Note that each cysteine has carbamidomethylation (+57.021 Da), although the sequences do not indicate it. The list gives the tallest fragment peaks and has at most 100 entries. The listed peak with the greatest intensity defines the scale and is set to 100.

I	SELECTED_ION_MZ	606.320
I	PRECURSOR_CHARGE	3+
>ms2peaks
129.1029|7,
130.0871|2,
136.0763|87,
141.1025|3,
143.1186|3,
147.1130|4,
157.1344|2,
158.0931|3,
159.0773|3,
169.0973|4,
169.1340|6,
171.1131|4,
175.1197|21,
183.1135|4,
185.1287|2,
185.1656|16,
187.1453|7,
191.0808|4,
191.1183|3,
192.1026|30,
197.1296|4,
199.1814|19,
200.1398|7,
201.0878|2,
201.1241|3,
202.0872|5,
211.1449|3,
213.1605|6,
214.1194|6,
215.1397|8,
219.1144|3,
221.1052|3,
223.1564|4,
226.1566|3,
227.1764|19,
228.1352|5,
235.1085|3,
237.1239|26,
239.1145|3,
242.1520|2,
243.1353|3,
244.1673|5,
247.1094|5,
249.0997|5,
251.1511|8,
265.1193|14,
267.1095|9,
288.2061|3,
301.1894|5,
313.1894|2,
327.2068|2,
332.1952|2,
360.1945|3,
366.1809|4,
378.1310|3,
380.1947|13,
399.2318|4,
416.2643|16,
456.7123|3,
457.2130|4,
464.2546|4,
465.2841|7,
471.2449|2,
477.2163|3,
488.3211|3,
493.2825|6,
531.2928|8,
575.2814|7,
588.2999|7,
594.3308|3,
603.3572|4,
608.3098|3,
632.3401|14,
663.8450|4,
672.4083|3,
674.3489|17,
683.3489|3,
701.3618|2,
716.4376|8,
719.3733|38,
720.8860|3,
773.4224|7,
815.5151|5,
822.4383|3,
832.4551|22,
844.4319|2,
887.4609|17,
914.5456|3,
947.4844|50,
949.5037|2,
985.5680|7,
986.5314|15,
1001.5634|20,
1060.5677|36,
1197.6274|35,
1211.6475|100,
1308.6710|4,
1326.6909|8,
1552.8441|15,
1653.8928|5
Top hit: YTILEHLDLSTDQIR
Estimated confidence: 0.99
Mods: none; Share of listed intensity explained: 56%; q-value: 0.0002; Protein match: Glycerol-1-phosphate dehydrogenase (NAD(P)+) (egsA, A0ABY3YUK8); Residues: 327-341; Taxon: Streptomyces rimosus; Measured neutral mass: 1815.938 Da
Ion assignments:
| m/z | ion |
|---|---|
| 136.0763 | imm Y |
| 947.4844 | y(8)+ |
| 719.3733 | y(6)+ |
| 1060.5677 | y(9)+ |
| 1197.6274 | y(10)+ |
| 237.1239 | a(2)+ |
| 832.4551 | y(7)+ |
| 175.1197 | y(1)+ |
| 199.1814 | internal IL-CO |
| 227.1764 | internal IL |
| 416.2643 | y(3)+ |
| 1552.8441 | y(13)+ |
| 265.1193 | b(2)+ |
| 632.3401 | y(5)+ |
| 380.1947 | internal LEH |
| 267.1095 | internal EH |
| 215.1397 | internal TI |
| 531.2928 | y(4)+ |
| 251.1511 | internal HL |
| 1326.6909 | y(11)+ |
| 187.1453 | internal TI-CO |
| 493.2825 | internal ILEH |
| 247.1094 | b(2)-H2O+ |
| 1653.8928 | y(14)+ |
| 249.0997 | internal EH-H2O |
| 223.1564 | internal HL-CO |
| 366.1809 | internal HLD |
| 183.1135 | internal LS-H2O |
| 663.8450 | y(11)++ |
| 399.2318 | y(3)-NH3+ |
| 1308.6710 | y(11)-H2O+ |
| 197.1296 | internal TI-H2O |
| 360.1945 | y(6)++ |
| 201.1241 | internal LS |
| 158.0931 | y(1)-NH3+ |
| 243.1353 | internal LE |
| 288.2061 | y(2)+ |
| 239.1145 | internal EH-CO |
| 242.1520 | internal QI |
| 701.3618 | b(12)++ |

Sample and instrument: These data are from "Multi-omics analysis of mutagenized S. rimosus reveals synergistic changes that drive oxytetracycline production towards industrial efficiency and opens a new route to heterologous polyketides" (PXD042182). Origin (species): Streptomyces rimosus subsp. rimosus. Sample details: material: cells. The digesting enzyme was trypsin. MS instrument: Q Exactive HF. Where isotope peaks gave a fragment's charge, it was converted to its singly charged m/z.